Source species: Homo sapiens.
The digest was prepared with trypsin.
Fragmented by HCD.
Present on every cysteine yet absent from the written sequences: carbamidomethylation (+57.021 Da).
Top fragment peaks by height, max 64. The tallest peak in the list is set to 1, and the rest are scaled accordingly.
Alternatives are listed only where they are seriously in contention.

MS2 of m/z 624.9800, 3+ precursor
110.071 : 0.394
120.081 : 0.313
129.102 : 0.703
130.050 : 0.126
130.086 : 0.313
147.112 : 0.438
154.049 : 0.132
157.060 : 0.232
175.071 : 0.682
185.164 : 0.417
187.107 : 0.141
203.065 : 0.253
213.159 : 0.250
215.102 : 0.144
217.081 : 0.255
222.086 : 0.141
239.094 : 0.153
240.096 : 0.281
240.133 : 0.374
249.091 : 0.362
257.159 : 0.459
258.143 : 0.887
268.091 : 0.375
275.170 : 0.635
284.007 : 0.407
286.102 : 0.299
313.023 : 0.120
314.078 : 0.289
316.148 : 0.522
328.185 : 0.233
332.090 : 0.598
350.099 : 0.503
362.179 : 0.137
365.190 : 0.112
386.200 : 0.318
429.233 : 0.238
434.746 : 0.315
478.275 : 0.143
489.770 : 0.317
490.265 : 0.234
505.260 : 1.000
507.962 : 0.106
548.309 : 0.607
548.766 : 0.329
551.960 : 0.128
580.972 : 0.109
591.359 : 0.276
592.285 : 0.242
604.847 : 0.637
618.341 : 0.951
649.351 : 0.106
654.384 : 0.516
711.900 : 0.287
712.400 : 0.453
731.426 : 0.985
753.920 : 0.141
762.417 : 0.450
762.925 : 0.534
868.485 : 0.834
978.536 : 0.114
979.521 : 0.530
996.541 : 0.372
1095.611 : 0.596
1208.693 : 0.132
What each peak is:
y4 505.260
y6 731.426
y5 618.341
y2-NH3 258.143
y7 868.485
y1-H2O 129.102
a2 175.071
y10(2+) 604.847
y2 275.170
y9(2+) 548.309
b3-H2O 332.090
y9 1095.611
y13(2+) iso1 762.925
y8-NH3 979.521
int(TDV) 316.148
y11(2+) 654.384
b3 350.099
y2-H2O 257.159
y12(2+) iso1 712.400
y13(2+) 762.417
y1 147.112
int(VI-CO) 185.164
immonium H 110.071
y8 996.541
int(M[Oxidation]T) 249.091
y3-H2O 386.200
y8-H2O(2+) 489.770
y7(2+) 434.746
y1-NH3 130.086
b3-CH4SO 286.102
y12(2+) 711.900
int(TD) 217.081
b2 203.065
int(VI) 213.159
int(TDVI) 429.233
y8-NH3(2+) 490.265
int(DVI) 328.185
int(DV) 215.102
int(IVQH) 478.275
int(DV-CO) 187.107
y10 1208.693
y8-H2O 978.536
int(VQH) 365.190
Peptide: DSM[Oxidation]TDVIVQHLITEQK
Probability correct: 99%
Mods: oxidation on M3; Theoretical neutral mass: 1871.9299 Da; Precursor error: -6.2 ppm; Protein: Intraflagellar transport protein 122 homolog (IFT122, Q9HBG6); Position in protein: 367-382; Organism: Homo sapiens; Observed mass: 1871.918 Da; Order not shown by the fragments: D1-S2, T13-E14